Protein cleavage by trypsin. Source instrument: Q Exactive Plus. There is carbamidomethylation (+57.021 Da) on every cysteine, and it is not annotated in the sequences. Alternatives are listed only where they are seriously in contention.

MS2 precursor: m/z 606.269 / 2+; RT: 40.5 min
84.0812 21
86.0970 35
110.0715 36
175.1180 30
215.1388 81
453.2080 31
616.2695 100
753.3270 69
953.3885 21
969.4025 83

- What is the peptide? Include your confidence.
  1. ELSEHYYDR (confidence 99%)

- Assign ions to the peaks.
  * 175.1180 = y1
* 453.2080 = y3
* 616.2695 = y4
* 753.3270 = y5
* 969.4025 = y7
* 215.1388 = a2
* 86.0970 = imm L/I
* 110.0715 = imm H

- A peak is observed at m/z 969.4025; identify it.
  The ion y7 gives the peak at m/z 969.4025; it corresponds to the last 7 residues (SEHYYDR), charge 1+.

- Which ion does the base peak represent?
  m/z 616.2695 corresponds to y4, i.e. the last 4 residues (YYDR), charge 1+.

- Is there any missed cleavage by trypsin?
  None present.